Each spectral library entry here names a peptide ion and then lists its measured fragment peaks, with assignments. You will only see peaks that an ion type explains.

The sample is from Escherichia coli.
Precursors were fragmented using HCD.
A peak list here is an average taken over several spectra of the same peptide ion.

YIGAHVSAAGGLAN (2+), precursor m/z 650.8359
<pre>
1. [110.07] 100 "immonium H"
2. [133.06] 66 "y1"
3. [136.08] 50 "immonium Y"
4. [186.09] 8 "y2-H2O"
5. [187.07] 33 "y2-NH3"
6. [204.10] 30 "y2"
7. [228.13] 11 "internal GGL"
8. [249.16] 19 "a2"
9. [258.15] 8 "internal VSA"
10. [266.13] 11 "internal GAH"
11. [365.19] 11 "internal GAHV"
12. [514.28] 17 "a5"
13. [542.27] 27 "b5"
14. [613.35] 13 "a6"
15. [641.34] 24 "b6"
16. [728.37] 12 "b7"
17. [799.41] 13 "b8"
18. [870.45] 11 "b9"
19. [927.48] 9 "b10"
20. [956.50] 10 "a11"
21. [984.49] 45 "b11"
</pre>
Probability: 0.99